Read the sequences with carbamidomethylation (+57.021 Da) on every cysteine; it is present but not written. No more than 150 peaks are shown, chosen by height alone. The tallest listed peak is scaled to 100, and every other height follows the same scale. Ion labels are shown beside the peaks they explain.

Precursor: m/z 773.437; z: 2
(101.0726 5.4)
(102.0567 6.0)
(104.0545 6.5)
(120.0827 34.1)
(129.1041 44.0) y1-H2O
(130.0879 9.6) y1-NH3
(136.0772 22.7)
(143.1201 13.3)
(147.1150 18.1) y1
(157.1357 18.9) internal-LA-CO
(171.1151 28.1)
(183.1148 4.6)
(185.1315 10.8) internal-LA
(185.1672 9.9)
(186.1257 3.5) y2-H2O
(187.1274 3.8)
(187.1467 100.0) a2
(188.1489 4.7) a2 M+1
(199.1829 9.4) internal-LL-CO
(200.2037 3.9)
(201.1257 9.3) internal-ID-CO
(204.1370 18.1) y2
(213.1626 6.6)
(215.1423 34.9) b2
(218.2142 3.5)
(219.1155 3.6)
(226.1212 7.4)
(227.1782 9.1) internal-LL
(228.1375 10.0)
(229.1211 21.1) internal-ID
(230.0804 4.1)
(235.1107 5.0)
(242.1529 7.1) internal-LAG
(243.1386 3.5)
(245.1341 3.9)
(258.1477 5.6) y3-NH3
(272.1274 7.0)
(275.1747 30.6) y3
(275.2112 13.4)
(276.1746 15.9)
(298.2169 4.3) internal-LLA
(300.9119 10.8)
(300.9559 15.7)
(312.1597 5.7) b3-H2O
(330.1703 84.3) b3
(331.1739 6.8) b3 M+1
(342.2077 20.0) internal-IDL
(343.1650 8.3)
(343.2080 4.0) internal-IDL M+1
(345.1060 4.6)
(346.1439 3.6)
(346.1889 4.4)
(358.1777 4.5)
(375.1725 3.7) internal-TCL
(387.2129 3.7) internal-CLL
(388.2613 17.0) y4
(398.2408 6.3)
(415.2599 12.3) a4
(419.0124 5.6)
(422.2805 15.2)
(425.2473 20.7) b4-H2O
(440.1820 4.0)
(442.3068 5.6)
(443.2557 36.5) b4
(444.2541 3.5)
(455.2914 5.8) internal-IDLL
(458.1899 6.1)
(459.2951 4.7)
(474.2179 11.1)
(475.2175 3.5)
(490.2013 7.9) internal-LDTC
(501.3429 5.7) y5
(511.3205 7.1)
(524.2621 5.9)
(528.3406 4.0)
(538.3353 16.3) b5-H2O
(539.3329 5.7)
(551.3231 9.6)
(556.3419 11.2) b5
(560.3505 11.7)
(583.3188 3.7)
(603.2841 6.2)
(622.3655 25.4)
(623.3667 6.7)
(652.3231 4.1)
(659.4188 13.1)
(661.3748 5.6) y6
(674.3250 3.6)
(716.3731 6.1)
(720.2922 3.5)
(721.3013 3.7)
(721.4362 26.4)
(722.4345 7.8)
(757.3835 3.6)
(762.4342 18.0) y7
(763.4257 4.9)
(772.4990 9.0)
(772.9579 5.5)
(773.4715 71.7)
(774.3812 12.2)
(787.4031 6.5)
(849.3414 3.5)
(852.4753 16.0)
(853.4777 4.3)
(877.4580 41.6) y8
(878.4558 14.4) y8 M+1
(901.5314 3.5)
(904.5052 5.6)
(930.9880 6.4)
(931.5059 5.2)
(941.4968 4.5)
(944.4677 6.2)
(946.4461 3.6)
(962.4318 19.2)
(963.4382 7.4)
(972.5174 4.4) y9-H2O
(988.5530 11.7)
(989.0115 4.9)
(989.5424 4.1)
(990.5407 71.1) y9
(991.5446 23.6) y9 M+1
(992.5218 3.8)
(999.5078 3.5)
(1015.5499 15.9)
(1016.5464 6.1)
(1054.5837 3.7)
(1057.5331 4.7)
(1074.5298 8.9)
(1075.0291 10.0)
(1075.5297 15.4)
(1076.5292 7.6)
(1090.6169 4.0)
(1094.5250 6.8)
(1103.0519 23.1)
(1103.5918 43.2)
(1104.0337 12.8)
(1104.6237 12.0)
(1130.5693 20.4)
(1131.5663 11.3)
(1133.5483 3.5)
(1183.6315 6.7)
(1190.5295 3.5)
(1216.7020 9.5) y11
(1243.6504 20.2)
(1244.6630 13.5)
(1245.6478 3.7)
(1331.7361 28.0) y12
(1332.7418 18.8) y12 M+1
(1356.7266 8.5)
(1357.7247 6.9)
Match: TIDLLLDTCLLAGK - probable
Elemental formula: C68H120N16O22S
Monoisotopic mass: 1544.8484 Da
Share of listed intensity explained: 46%
Cleavages seen: 12 of 13
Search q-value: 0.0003
Protein's organism: Carnobacterium maltaromaticum

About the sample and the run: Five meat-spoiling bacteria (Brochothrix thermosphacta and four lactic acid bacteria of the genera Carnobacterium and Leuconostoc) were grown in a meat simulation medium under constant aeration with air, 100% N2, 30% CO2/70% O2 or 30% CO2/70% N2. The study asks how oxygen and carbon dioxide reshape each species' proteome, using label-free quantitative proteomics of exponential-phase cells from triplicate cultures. Conditions of this sample: material: bacterial cells; medium: meat simulation medium; time: exponential growth phase. Digestion of the proteins employed trypsin. Recorded with HCD fragmentation (instrument: Q Exactive HF-X).